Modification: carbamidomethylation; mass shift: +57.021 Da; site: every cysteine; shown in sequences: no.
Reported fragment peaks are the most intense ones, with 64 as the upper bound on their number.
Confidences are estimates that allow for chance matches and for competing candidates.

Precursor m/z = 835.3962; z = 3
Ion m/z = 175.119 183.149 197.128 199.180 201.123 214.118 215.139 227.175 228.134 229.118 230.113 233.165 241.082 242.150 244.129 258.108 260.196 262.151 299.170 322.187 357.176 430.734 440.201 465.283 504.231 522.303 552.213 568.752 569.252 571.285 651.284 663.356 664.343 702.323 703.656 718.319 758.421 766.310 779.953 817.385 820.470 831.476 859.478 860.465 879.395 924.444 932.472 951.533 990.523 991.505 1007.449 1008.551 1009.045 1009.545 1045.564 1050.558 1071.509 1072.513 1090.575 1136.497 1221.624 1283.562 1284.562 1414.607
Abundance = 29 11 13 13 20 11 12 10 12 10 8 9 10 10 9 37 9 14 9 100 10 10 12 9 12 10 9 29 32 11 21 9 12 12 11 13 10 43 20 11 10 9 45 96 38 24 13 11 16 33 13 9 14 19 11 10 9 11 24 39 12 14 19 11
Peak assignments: y1 175.119 | int PV 197.128 | int DI-28 201.123 | int NV 214.118 | int VGA 228.134 | int DI 229.118 | int QE-28 230.113 | int IQ 242.150 | int QE 258.108 | y2 322.187 | int DIQ 357.176 | y8(2+) 430.734 | b8(2+) 440.201 | b9(2+) 504.231 | b5 552.213 | b10(2+) 568.752 | b10(2+) iso1 569.252 | b6 651.284 | y6 664.343 | b7 766.310 | y8 860.465 | b8 879.395 | y9 991.505 | b9 1007.449 | y10 1090.575 | b10 1136.497 | b11 1283.562 | b11 iso1 1284.562 | b12 1414.607
Candidate peptides: {"HADNNVDIQEFMVMPVGAVN[+0.9840]FR": "98%"}
Formula: C109H166N30O34S2; Mass error: +1.7 ppm; Intensity explained: 62%; Bond coverage: 13 of 21; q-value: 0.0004; Protein match: Enolase (eno, A0A1H3A0H0); Location: 155-176; Taxon: Tepidimicrobium xylanilyticum; Observed mass: 2503.167 Da; Order taken from the database: H1-N5, P15-V16, G17-N20

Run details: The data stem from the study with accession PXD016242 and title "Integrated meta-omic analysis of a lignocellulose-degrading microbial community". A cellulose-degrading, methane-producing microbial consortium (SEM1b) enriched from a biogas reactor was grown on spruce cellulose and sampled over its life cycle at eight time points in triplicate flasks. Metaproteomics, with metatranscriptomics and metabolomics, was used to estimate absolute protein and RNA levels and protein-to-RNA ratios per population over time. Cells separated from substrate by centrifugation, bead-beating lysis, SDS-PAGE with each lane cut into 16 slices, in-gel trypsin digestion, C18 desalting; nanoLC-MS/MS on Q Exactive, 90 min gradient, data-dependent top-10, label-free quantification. Sample details: organism: SEM1b microbial consortium (Ruminiclostridium thermocellum, Coprothermobacter proteolyticus, Methanothermobacter thermautotrophicus and others); material: cells from culture; medium: spruce cellulose medium; time: 13 h. The protease used was trypsin. Mass spectrometer: Q Exactive. Fragmentation method: HCD.